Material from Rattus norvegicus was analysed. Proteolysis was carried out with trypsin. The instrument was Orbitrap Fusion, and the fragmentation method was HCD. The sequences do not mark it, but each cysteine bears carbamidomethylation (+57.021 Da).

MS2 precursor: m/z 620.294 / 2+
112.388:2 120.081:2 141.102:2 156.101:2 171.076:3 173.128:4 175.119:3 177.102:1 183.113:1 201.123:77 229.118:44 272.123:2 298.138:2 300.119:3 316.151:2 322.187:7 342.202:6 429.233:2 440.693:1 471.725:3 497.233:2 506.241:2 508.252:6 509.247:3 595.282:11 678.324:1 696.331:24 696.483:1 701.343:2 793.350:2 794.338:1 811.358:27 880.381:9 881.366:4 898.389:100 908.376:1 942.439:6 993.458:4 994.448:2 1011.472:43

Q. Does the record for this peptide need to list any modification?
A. No, nothing to report.

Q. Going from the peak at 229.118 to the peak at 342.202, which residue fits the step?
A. For a gap of 113.084, the match is leucine or isoleucine (L/I), with residue mass 113.084.

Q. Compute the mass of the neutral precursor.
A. The value is 1238.573 Da, the product of (m/z − 1.00728) and 2.

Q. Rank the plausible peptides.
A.
1) DIISDTSGEFR: secure, 99%

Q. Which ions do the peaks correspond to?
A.
898.389,y8
201.123,a2
229.118,b2
1011.472,y9
811.358,y7
696.331,y6
595.282,y5
880.381,y8-H2O
322.187,y2
508.252,y4
342.202,b3
881.366,y8-NH3
993.458,y9-H2O
175.119,y1
793.350,y7-H2O
506.241,y9++
429.233,b4
497.233,y9-H2O++
994.448,y9-NH3
298.138,internal ISD-H2O
316.151,internal ISD
120.081,immonium F
678.324,y6-H2O
794.338,y7-NH3
440.693,y8-H2O++